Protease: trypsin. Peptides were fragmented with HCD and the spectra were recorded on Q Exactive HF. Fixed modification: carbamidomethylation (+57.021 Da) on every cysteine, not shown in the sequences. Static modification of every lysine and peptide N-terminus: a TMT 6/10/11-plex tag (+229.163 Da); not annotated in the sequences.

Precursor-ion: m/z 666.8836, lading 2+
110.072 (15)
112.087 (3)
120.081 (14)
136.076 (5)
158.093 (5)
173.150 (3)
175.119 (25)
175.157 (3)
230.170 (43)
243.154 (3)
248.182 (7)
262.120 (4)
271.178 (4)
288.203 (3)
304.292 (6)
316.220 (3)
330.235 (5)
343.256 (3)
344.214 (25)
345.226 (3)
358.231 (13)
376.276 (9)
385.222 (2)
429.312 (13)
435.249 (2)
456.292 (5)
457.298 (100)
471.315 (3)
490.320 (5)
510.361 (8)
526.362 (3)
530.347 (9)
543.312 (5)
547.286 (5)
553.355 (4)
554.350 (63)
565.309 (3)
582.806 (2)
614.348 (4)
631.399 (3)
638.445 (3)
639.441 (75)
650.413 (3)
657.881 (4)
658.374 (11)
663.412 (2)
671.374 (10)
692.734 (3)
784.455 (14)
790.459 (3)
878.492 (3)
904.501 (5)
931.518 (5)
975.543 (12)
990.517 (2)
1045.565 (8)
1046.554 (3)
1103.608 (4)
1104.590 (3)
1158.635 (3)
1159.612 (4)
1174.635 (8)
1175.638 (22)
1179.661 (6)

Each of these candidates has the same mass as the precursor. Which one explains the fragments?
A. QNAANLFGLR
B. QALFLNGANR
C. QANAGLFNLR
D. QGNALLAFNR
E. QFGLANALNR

C. Matches (b and y ions) = 10 for A, 5 for B, 13 for C, 4 for D and 6 for E.

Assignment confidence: 99%
Annotation:
m/z 175.119: y1
m/z 288.203: y2
m/z 790.459: y7
m/z 904.501: y8
m/z 975.543: y9
m/z 358.231: b1
m/z 543.312: b3
m/z 614.348: b4
m/z 671.374: b5
m/z 784.455: b6
m/z 931.518: b7
m/z 1045.565: b8
m/z 1158.635: b9
m/z 158.093: y1-NH3
m/z 271.178: y2-NH3
m/z 385.222: y3-NH3
m/z 330.235: a1
m/z 657.881: prec-H2O++
m/z 658.374: prec-NH3++
m/z 112.087: immonium R-NH3
m/z 120.081: immonium F
m/z 230.170: tag ion